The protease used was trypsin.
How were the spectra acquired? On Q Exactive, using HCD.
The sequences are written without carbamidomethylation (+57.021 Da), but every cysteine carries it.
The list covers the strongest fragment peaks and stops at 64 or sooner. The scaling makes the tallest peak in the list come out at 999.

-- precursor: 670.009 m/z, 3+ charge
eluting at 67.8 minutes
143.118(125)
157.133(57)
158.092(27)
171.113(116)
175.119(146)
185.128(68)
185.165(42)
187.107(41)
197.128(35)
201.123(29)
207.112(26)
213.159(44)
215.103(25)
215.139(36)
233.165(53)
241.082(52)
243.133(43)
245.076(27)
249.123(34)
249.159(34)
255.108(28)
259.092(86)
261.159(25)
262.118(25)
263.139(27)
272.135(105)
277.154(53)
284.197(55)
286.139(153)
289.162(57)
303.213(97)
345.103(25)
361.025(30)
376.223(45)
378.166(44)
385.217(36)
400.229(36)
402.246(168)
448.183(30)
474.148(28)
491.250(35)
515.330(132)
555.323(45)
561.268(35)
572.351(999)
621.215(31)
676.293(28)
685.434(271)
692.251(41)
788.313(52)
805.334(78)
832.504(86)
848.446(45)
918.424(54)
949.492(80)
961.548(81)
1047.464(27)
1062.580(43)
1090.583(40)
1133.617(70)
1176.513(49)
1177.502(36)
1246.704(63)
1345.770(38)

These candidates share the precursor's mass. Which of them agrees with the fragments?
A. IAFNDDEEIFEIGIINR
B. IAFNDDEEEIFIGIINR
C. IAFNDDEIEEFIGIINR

The answer is C. Matched b and y ions by option: 12 for A, 12 for B and 16 for C.

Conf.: 99%
Annotation: y1 = 175.119; y2 = 289.162; y3 = 402.246; y4 = 515.330; y5 = 572.351; y6 = 685.434; y7 = 832.504; y8 = 961.548; y9 = 1090.583; b2 = 185.128; b5 = 561.268; b6 = 676.293; b7 = 805.334; b8 = 918.424; b9 = 1047.464; b10 = 1176.513; y1-NH3 = 158.092; y2-NH3 = 272.135; y3-NH3 = 385.217; y5-NH3 = 555.323; b7-NH3 = 788.313; a2 = 157.133; internal IG-CO = 143.118; internal IG = 171.113; internal EI-CO = 215.139; internal FI-CO = 233.165; internal EE-H2O = 241.082; internal EI = 243.133; internal DE = 245.076; internal EE = 259.092; internal FI = 261.159; internal FN = 262.118; internal IGI = 284.197; internal NDD = 345.103; internal AFND = 448.183; internal NDDE = 474.148